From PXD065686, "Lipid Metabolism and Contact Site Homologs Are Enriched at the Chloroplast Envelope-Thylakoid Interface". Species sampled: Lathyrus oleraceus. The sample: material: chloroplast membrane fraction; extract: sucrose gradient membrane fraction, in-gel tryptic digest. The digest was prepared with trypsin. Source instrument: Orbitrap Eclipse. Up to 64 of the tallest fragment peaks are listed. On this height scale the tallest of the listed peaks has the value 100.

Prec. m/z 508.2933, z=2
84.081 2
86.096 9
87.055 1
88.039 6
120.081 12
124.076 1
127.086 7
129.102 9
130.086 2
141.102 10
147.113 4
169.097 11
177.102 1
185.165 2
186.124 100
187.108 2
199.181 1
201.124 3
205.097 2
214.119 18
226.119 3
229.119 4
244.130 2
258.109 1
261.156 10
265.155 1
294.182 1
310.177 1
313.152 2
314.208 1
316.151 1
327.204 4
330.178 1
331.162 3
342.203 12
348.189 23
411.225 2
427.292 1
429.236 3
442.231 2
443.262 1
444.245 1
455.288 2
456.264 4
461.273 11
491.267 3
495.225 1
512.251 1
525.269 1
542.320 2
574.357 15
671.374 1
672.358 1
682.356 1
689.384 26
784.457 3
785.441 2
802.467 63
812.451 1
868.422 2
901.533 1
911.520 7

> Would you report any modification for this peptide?
No, nothing to report.

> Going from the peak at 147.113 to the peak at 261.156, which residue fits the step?
Peak-to-peak difference 114.043; matches asparagine (N), residue mass 114.043.

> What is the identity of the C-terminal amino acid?
The residue is lysine (K).

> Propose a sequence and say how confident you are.
NVLDLLSNK
How sure: 0.99

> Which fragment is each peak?
84.081 (K-17 immonium), 86.096 (L/I immonium), 87.055 (a1), 88.039 (D immonium), 129.102 (y1-18), 130.086 (y1-17), 147.113 (y1), 186.124 (a2), 201.124 (int. LS), 214.119 (b2), 229.119 (int. LD), 244.130 (y2-17), 261.156 (y2), 310.177 (b3-17), 314.208 (int. LLS), 327.204 (b3), 330.178 (y3-18), 331.162 (y3-17), 342.203 (int. LDL), 348.189 (y3), 429.236 (int. DLLS), 442.231 (b4), 443.262 (y4-18), 444.245 (y4-17), 455.288 (int. LDLL), 461.273 (y4), 574.357 (y5), 671.374 (y6-18), 672.358 (y6-17), 689.384 (y6), 784.457 (y7-18), 785.441 (y7-17), 802.467 (y7), 901.533 (y8)

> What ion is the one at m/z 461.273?
The peak at m/z 461.273 belongs to y4, i.e. the last 4 residues (LSNK), charge 1+.

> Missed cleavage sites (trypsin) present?
Count: 0.

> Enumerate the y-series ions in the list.
y1, y2, y3, y4, y5, y6, y7 and y8.